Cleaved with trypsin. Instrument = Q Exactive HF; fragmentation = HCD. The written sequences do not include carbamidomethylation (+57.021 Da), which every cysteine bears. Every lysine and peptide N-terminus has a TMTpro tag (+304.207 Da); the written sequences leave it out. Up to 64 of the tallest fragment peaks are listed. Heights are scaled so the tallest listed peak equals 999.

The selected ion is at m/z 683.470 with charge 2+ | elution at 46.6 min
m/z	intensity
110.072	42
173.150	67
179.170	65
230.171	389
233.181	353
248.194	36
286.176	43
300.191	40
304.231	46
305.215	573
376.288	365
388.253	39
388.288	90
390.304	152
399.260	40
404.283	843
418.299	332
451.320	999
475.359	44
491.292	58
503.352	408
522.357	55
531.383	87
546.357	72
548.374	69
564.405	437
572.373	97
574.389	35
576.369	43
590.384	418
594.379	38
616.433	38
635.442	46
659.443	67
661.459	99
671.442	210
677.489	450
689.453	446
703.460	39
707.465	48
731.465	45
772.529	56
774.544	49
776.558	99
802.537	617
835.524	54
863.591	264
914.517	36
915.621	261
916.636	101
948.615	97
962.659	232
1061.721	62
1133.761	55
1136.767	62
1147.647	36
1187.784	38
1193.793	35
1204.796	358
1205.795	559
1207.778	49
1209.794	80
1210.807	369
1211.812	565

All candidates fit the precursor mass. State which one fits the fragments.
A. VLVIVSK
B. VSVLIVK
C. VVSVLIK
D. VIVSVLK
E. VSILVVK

VVSVLIK, choice C.

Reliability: near certain, 99%
Peaks accounted for:
286.176  int. VSV
300.191  int. SVL
305.215  cleaved tag
376.288  a1
399.260  int. VSVL
404.283  b1
451.320  y1
475.359  a2
503.352  b2
564.405  y2
572.373  b3-H2O
590.384  b3
661.459  a4
671.442  b4-H2O
677.489  y3
689.453  b4
774.544  a5
776.558  y4
802.537  b5
863.591  y5
915.621  b6
962.659  y6